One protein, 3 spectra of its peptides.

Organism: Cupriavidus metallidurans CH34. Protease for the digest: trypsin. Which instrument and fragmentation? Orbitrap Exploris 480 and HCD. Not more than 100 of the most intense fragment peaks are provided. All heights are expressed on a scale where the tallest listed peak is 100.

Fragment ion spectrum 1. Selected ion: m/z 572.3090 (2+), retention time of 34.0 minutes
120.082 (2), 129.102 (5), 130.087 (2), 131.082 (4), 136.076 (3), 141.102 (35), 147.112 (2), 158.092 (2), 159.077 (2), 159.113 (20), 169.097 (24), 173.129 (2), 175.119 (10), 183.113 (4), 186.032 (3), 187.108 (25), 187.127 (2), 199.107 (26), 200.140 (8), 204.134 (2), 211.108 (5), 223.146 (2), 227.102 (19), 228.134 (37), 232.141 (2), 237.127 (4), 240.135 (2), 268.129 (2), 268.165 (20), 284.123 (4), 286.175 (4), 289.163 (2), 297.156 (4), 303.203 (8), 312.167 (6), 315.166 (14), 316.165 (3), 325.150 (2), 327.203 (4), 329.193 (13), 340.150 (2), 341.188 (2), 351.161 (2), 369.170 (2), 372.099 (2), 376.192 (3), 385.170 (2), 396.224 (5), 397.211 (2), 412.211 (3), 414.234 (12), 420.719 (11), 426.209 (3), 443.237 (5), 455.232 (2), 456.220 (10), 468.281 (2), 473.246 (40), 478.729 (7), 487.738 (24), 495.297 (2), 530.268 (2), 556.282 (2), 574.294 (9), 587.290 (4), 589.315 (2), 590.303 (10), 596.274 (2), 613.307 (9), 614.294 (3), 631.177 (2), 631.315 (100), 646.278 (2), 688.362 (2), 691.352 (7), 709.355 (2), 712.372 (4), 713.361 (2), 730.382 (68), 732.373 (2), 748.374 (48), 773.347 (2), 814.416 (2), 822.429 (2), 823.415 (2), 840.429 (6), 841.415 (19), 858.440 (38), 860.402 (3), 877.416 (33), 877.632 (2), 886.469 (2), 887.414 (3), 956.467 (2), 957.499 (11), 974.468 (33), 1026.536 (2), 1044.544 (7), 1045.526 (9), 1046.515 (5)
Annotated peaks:
175.119,y1
232.141,y2
289.163,y3
376.192,y4
473.246,y5
574.294,y6
631.315,y7
316.165,y7 2+
730.382,y8
858.440,y9
957.499,y10
1044.544,y11
187.108,b2
286.175,b3
414.234,b4
158.092,y1-NH3
455.232,y5-H2O
456.220,y5-NH3
556.282,y6-H2O
613.307,y7-H2O
614.294,y7-NH3
712.372,y8-H2O
713.361,y8-NH3
840.429,y9-H2O
841.415,y9-NH3
420.719,y9-H2O 2+
1026.536,y11-H2O
169.097,b2-H2O
268.165,b3-H2O
396.224,b4-H2O
397.211,b4-NH3
495.297,b5-H2O
159.113,a2
131.082,int(GT-CO)
159.077,int(GT)
199.107,int(TP)
200.140,int(VQ-CO)
228.134,int(VQ)
297.156,int(SVQ-H2O)
315.166,int(SVQ)
327.203,int(VQV)
Sequences that fit: {"VSVQVGTPSGGR": 0.99}

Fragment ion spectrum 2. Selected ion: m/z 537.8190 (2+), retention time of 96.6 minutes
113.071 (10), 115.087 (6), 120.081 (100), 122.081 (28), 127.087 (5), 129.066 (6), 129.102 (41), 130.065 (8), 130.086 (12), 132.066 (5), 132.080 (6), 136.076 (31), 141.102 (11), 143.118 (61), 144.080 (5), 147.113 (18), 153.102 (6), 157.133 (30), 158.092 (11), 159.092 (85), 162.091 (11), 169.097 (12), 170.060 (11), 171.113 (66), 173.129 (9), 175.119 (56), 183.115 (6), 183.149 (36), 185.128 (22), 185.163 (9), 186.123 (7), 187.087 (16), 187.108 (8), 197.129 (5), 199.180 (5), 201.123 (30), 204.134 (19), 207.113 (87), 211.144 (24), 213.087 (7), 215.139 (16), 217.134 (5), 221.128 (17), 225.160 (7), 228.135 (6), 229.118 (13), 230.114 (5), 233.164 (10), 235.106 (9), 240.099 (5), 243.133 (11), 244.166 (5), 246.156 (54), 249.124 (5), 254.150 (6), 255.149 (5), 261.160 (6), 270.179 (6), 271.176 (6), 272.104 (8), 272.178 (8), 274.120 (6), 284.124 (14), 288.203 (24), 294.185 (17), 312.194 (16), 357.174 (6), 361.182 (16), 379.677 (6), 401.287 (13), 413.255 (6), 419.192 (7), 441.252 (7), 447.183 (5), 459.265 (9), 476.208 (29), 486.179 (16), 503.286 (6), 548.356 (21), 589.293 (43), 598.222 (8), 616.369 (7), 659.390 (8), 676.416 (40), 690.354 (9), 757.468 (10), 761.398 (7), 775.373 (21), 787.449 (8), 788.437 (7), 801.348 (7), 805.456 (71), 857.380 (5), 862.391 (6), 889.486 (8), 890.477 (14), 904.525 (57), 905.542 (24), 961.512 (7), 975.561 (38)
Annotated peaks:
175.119,y1
288.203,y2
401.287,y3
548.356,y4
676.416,y5
805.456,y6
904.525,y7
975.561,y8
171.113,b2
270.179,b3
158.092,y1-NH3
271.176,y2-NH3
659.390,y5-NH3
788.437,y6-NH3
153.102,b2-H2O
143.118,a2
357.174,int(VEQ)
120.081,Imm-F
Sequences that fit: {"VAVEQFLLR": 0.99}

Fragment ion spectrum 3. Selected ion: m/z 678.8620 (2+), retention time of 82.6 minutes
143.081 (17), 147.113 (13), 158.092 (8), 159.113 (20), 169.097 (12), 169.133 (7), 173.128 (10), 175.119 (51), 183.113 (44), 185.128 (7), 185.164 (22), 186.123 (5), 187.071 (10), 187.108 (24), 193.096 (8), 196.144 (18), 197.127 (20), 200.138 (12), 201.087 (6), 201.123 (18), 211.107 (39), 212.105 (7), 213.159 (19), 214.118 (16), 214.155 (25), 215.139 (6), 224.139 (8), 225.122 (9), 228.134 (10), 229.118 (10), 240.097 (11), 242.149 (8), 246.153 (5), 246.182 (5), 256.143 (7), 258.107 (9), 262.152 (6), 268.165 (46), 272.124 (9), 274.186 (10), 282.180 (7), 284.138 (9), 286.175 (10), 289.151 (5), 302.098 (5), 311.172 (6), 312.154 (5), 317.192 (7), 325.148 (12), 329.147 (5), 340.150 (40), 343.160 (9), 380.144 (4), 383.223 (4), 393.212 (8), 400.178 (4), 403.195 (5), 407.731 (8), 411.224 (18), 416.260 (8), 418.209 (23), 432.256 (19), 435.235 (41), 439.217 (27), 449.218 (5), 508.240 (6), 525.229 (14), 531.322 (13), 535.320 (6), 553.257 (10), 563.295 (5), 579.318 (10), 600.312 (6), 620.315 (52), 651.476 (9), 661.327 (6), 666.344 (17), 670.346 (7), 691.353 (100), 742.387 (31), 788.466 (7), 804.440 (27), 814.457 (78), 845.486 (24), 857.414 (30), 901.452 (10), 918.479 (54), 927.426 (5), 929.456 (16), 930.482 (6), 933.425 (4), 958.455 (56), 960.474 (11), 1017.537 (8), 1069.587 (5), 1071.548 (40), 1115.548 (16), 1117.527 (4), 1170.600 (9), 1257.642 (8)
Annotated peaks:
175.119,y1
246.153,y2
317.192,y3
416.260,y4
579.318,y5
742.387,y6
857.414,y7
958.455,y8
1071.548,y9
1170.600,y10
1257.642,y11
187.108,b2
286.175,b3
158.092,y1-NH3
620.315,y11-H2O 2+
169.097,b2-H2O
268.165,b3-H2O
159.113,a2
670.346,precursor-NH3 2+
380.144,int(TDY)
Sequences that fit: {"VSVLTDYYVAAR": 0.99}
Probable co-eluting peptide: QLGEDPWVGISR, charge 2, m/z 678.85; its peaks: b2 242.149, y2 262.152, y4 432.256, y5 531.322, y7 814.457, y10 1115.548

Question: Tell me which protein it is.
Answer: Flagella basal body P-ring formation protein FlgA (flgA, Q1LGX1).

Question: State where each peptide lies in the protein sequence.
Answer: VAVEQFLLR (48-56), VSVQVGTPSGGR (65-76), VSVLTDYYVAAR (117-128).

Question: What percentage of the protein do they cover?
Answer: The coverage comes to 33 of 245 residues, or 13%.